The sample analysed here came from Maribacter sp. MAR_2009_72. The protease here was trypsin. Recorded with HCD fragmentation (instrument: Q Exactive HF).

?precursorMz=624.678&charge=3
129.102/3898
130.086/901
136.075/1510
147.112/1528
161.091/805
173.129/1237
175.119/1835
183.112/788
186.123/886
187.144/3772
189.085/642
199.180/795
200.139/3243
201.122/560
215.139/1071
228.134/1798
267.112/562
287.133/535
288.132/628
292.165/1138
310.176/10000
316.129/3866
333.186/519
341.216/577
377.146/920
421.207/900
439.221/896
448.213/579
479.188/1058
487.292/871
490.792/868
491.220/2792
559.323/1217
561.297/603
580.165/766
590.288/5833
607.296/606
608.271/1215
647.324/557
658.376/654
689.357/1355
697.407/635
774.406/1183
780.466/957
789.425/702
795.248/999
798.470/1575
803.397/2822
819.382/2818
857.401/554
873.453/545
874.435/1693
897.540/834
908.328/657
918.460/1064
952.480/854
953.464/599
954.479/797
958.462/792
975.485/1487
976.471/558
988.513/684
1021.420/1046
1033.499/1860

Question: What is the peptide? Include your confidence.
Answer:
- TSGKLPLTVTANVVSNDR: 0.99

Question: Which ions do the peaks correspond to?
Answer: 161.091: a2, 175.119: y1, 189.085: b2, 287.133: y5-NH3 2+, 490.792: b10-H2O 2+, 491.220: y4, 590.288: y5, 689.357: y6, 780.466: b8-H2O, 798.470: b8, 803.397: y7, 857.401: y8-NH3, 874.435: y8, 897.540: b9, 958.462: y9-NH3, 975.485: y9

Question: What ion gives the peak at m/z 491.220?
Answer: mz=491.220; ion=y4; description=the last 4 residues (SNDR), charge 1+